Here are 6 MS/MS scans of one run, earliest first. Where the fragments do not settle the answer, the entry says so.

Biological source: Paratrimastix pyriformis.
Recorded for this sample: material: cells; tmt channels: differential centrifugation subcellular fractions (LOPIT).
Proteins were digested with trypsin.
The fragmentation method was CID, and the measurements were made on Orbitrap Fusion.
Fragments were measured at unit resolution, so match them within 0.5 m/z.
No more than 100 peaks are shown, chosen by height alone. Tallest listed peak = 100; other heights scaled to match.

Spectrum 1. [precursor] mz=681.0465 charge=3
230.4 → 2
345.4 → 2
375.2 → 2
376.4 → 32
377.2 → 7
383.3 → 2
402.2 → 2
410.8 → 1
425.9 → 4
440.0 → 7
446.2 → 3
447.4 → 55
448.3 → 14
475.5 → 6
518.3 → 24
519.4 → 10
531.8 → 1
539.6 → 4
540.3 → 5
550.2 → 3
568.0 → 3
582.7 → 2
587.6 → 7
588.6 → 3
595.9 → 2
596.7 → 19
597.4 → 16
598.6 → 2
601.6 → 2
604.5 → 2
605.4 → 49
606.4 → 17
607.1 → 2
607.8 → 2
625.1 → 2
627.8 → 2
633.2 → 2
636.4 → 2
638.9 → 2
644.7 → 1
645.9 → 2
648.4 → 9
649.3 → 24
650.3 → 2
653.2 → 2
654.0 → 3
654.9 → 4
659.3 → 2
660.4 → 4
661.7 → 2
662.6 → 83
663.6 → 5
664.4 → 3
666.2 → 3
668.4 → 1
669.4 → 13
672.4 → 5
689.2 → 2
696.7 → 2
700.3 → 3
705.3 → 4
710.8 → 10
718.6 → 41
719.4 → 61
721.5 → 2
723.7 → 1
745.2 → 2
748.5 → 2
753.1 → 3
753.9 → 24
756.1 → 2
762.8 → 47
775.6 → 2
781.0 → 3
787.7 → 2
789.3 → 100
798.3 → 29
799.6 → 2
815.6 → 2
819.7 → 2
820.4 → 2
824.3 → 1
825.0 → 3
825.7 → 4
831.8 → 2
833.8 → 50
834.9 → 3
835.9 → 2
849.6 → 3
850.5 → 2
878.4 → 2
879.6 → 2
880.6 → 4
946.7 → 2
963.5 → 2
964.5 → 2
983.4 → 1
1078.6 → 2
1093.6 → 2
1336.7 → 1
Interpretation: [+229.1629]-GHLNNIAQ[+0.9840]NMLSAAK[+229.1629], probability 75%; else [+229.1629]-GHLNNIAQN[+0.9840]MLSAAK[+229.1629], probability 10%
The peaks do not settle the modification site.
Peak labels (top candidate):
y1+	376.4
y1+ M+1	377.2
b5++	383.3
b6++	440.0
y2+	447.4
y2+ M+1	448.3
b7++	475.5
y3+	518.3
b9++	596.7
y4+	605.4
y4+ M+1	606.4
b10++	662.6
y5+	718.6
y12++	753.1
b12-H2O++ or b12-NH3++	753.9
b12++	762.8
b13++	798.3
b14++	833.8
y6+	849.6
y6+ M+1	850.5
b8+	1078.6

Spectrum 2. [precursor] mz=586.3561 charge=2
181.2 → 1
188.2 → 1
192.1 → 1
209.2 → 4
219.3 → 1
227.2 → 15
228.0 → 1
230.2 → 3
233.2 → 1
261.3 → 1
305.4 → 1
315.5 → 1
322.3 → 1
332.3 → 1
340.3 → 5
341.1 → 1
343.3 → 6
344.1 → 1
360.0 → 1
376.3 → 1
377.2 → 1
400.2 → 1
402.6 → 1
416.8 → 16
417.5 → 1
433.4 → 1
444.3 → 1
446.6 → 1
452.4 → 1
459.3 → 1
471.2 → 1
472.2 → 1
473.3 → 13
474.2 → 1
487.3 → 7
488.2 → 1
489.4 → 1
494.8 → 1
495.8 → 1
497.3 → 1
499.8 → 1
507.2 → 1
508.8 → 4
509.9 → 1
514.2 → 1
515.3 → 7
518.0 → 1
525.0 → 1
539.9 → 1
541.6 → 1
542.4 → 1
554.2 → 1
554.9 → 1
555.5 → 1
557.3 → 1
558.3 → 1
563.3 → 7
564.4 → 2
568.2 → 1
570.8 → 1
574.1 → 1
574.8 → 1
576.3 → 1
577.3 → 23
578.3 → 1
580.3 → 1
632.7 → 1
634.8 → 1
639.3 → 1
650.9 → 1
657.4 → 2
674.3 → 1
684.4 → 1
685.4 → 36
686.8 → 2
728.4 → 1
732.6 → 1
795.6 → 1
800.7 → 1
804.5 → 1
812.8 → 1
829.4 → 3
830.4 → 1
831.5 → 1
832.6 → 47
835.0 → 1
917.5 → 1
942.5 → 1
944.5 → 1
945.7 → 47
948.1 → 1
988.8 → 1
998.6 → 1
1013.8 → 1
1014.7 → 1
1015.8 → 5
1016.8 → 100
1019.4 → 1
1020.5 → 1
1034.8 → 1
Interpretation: [+229.1629]-ITAAVFLAH, probability 99%
Modified residues: a TMT 6/10/11-plex tag on the N-terminus; Precursor error: +1.1 ppm; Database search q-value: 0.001; Taxon: Paratrimastix pyriformis
Peak labels:
y2-H2O+	209.2
y2+	227.2
y3+	340.3
b1+	343.3
y4+	487.3
y4+ M+1	488.2
b3+	515.3
parent-H2O++	577.3
b5+	685.4
y8+	829.4
y8+ M+1	830.4
b6+	832.6
b7+	945.7
b8+	1016.8

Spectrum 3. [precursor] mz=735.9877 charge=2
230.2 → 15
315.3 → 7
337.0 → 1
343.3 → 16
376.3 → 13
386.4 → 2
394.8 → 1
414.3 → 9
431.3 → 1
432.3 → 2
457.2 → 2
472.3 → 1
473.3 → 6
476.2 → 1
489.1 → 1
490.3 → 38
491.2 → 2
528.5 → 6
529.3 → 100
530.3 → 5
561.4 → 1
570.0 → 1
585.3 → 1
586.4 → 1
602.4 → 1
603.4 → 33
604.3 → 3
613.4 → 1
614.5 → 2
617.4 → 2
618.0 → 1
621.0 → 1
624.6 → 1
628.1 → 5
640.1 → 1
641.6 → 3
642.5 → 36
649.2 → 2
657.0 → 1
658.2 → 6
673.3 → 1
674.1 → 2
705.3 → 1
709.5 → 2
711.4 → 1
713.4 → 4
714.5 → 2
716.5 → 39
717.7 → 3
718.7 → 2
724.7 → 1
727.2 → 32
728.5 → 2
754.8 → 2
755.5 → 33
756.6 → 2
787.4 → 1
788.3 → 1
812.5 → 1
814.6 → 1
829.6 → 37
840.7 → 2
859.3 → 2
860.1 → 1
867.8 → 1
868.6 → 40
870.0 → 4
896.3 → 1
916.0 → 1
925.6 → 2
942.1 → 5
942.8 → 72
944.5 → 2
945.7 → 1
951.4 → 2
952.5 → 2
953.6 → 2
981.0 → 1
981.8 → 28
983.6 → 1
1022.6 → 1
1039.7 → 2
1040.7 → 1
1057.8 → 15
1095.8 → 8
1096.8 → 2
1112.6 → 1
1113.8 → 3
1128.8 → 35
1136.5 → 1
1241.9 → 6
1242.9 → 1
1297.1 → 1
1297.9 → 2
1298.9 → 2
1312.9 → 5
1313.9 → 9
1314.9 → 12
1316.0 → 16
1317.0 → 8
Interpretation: [+229.1629]-IAN[+0.9840]IILINK[+229.1629], probability 99%
Modified residues: a TMT 6/10/11-plex tag on the N-terminus, deamidation on N3 and a TMT 6/10/11-plex tag on K9; Precursor error: +1.5 ppm; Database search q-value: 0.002; Taxon: Paratrimastix pyriformis
Peak labels:
a1+	315.3
b1+	343.3
y1+	376.3
b2+	414.3
y2-NH3+	473.3
y2+	490.3
y2+ M+1	491.2
b3+	529.3
b3+ M+1	530.3
y3+	603.4
y3+ M+1	604.3
b4+	642.5
y4+	716.5
parent-H2O++	727.2
b5+	755.5
b5+ M+1	756.6
y5+	829.6
b6+	868.6
y6+	942.8
b7+	981.8
y7+	1057.8
b8+	1095.8
b8+ M+1	1096.8
y8+	1128.8

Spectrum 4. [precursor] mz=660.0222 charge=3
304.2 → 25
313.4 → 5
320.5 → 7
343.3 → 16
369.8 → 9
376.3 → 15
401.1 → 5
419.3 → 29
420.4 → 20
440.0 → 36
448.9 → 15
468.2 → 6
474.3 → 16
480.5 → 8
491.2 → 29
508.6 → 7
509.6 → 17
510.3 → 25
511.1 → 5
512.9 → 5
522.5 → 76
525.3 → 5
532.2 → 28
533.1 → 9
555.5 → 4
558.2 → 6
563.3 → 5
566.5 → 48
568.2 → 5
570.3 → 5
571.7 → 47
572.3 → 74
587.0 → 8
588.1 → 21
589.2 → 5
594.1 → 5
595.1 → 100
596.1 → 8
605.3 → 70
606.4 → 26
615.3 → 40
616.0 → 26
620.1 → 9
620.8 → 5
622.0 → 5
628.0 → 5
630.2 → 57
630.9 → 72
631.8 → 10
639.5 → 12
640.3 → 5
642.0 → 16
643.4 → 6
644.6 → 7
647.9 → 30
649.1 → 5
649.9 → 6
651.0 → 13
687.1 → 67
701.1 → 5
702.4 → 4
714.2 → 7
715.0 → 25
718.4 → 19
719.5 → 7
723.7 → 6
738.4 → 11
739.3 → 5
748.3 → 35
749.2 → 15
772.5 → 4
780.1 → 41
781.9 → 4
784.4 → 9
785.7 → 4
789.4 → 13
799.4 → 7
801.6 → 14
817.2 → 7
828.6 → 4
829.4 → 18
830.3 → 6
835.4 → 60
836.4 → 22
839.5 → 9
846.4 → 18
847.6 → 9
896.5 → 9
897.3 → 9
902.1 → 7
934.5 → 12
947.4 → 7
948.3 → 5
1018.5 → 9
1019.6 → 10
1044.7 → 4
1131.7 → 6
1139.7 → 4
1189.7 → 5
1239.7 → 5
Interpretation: [+229.1629]-IPQAVTGFVSSELDER with an M+1 precursor, probability 90%
Modified residues: a TMT 6/10/11-plex tag on the N-terminus; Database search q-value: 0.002; Taxon: Paratrimastix pyriformis
Peak labels:
y2+	304.2
b1+	343.3
y3-H2O+	401.1
y3+	419.3
b8++	522.5
y4+	532.2
y4+ M+1	533.1
b9++	572.3
b10++	615.3
b4+	639.5
b4+ M+1	640.3
b5+	738.4
b5+ M+1	739.3
y6+	748.3
y6+ M+1	749.2
b13++	780.1
y7+	835.4
y7+ M+1	836.4
b6+	839.5
b7+	896.5
b15++	902.1
y8+	934.5
y11+	1239.7

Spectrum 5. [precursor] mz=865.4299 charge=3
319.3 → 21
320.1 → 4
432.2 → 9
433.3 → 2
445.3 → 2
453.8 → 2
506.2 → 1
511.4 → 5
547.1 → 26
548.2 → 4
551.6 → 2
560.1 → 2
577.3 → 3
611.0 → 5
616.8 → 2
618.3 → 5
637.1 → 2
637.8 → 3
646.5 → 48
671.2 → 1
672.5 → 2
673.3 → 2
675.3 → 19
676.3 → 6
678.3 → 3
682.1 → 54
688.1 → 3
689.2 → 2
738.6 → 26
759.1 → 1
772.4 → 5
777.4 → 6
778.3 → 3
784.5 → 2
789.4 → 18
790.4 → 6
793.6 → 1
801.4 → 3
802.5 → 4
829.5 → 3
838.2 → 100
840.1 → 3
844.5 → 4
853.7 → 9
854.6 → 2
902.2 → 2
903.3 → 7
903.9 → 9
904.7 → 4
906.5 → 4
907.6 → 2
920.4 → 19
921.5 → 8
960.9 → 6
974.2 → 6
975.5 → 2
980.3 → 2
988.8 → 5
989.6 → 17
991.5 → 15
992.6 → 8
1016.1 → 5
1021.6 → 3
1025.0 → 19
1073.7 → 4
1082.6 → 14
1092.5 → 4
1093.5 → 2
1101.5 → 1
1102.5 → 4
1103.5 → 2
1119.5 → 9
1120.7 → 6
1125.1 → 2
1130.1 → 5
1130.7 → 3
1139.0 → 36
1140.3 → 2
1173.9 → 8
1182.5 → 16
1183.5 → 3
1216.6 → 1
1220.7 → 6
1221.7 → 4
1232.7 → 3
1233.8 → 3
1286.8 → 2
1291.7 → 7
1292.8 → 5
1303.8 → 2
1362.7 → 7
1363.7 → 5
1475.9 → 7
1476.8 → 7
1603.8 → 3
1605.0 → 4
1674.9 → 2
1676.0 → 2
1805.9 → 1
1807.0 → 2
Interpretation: [+229.1629]-EFATVEDAQAALQAMNGADISGR, probability 99%
Modified residues: a TMT 6/10/11-plex tag on the N-terminus; Precursor error: +1.3 ppm; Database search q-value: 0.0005; Taxon: Paratrimastix pyriformis
Peak labels:
y3+	319.3
y4+	432.2
y4+ M+1	433.3
b8++ or y5+	547.1
b3+	577.3
y12++	616.8
y6+	618.3
b10++	646.5
y7+	675.3
y7+ M+1	676.3
b4+	678.3
b11++	682.1
b12++	738.6
y8-NH3+	772.4
b5+	777.4
b5+ M+1	778.3
y8+	789.4
y8+ M+1	790.4
b13++	802.5
b14++	838.2
b15++	903.9
b6+	906.5
b6+ M+1	907.6
y9+	920.4
y9+ M+1	921.5
y10+	991.5
y10+ M+1	992.6
b7+	1021.6
b18++	1025.0
b8+	1092.5
b8+ M+1	1093.5
y11-NH3+	1102.5
y11-NH3+ M+1	1103.5
y11+	1119.5
y11+ M+1	1120.7
b20++	1139.0
b21++	1182.5
b9+	1220.7
b9+ M+1	1221.7
y12+	1232.7
y12+ M+1	1233.8
b10+	1291.7
b10+ M+1	1292.8
b11+	1362.7
b11+ M+1	1363.7
b12+	1475.9
b12+ M+1	1476.8
b13+	1603.8
b13+ M+1	1605.0
b14+	1674.9
b15+	1805.9
b15+ M+1	1807.0

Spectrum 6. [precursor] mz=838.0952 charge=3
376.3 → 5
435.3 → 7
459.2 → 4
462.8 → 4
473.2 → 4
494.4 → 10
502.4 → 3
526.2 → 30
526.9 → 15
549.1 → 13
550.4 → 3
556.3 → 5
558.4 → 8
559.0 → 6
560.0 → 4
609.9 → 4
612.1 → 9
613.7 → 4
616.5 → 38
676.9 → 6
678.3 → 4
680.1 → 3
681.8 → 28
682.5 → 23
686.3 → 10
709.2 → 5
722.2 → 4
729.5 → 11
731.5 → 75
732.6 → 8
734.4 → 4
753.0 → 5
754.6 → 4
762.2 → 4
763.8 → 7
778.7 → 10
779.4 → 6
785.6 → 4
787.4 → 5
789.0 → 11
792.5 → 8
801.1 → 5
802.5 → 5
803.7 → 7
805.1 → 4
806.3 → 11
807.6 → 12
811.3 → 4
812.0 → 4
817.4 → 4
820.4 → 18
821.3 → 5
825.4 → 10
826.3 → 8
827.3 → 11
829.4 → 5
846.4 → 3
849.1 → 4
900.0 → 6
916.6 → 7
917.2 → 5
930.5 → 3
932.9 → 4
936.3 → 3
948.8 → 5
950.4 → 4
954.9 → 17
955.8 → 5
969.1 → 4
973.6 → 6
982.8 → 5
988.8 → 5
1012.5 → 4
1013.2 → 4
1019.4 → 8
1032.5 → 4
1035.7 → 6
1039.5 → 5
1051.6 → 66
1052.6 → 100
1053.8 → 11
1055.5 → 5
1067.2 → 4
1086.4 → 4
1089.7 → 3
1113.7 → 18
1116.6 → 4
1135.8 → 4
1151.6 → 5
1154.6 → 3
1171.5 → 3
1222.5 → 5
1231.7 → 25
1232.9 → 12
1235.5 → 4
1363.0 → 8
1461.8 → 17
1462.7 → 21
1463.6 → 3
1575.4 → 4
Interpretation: [+229.1629]-VLIMDN[+0.9840]AEDMVPEYLNFIR, probability 65%
Peak labels:
y3+	435.3
b7++	494.4
y8++	526.2
y4+	549.1
b9++	616.5
b10++	681.8
b4+	686.3
b11++	731.5
y6-H2O+	807.6
y6+	825.4
b6+	916.6
y8+	1051.6
b8+	1116.6
b9+	1231.7
b9+ M+1	1232.9
b11+	1461.8